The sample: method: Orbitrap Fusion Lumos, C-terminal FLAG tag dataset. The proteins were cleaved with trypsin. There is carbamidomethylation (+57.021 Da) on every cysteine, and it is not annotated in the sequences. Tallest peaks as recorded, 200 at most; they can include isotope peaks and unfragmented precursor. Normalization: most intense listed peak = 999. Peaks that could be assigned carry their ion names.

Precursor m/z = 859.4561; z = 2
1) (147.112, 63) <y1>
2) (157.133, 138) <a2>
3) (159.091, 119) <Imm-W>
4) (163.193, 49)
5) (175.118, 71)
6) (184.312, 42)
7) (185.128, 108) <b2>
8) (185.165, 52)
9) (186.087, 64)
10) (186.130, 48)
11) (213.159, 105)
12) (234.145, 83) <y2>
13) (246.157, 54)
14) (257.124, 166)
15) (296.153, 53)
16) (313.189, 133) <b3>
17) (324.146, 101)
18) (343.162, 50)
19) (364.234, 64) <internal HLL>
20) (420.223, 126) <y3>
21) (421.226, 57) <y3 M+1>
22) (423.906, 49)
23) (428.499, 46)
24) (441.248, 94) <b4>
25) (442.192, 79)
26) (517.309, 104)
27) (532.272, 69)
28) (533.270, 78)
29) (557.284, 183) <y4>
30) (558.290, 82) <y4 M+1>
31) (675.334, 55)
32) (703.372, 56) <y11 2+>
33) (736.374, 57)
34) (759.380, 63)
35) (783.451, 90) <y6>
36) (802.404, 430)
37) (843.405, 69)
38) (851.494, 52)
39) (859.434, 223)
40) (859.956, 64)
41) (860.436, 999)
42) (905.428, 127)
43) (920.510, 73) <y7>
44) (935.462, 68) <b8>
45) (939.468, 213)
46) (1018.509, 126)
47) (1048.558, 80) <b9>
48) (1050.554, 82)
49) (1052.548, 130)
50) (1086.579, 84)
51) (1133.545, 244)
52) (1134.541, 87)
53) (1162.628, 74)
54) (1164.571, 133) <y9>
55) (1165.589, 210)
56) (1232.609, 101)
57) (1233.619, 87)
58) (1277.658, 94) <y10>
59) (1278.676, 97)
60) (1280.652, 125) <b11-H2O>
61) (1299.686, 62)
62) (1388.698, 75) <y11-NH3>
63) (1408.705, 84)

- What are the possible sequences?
  ALQQIDEHLLHWSK
Reliability: almost certain
Lower-ranked matches: none

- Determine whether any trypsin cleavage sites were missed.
  None were missed.

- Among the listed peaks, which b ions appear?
  b2, b3, b4, b8 and b9.